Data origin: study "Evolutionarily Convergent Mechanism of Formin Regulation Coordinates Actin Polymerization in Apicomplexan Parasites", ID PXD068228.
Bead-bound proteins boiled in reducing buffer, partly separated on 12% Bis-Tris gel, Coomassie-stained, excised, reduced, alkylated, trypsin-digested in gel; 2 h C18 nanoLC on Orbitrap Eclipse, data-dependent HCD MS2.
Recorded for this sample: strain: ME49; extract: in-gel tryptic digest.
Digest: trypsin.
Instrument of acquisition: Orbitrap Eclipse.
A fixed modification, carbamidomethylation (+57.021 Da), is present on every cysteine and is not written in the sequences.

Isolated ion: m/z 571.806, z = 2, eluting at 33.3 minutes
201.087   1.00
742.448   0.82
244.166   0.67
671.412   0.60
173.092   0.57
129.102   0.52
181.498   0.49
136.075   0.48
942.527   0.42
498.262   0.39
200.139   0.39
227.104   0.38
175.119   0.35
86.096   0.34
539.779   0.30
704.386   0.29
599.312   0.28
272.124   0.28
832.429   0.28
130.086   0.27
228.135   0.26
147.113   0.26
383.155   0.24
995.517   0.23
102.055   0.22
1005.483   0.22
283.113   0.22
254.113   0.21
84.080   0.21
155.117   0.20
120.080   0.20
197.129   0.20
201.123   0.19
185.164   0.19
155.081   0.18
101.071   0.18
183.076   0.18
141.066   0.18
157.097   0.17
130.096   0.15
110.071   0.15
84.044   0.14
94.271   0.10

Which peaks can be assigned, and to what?
147.113 (y1 +K) | 244.166 (y2 +P) | 671.412 (y6) | 742.448 (y7 +A) | 942.527 (y9 +AE) | 201.087 (b2 +EA) | 272.124 (b3 +A) | 129.102 (y1-H2O) | 130.086 (y1-NH3) | 183.076 (b2-H2O) | 254.113 (b3-H2O) | 383.155 (b4-H2O) | 102.055 (a1) | 173.092 (a2) | 200.139 (int. NI-CO) | 201.123 (int. VT) | 228.135 (int. NI) | 84.044 (immonium E-H2O) | 84.080 (immonium K-NH3) | 86.096 (immonium L/I)

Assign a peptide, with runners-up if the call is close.
EAAEAVTNIPK
Assignment confidence: high

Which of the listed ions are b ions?
b2 and b3.

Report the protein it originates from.
Dynein heavy chain, cytoplasmic (TGME49_294550, S8FCG7), residues 3477 to 3487.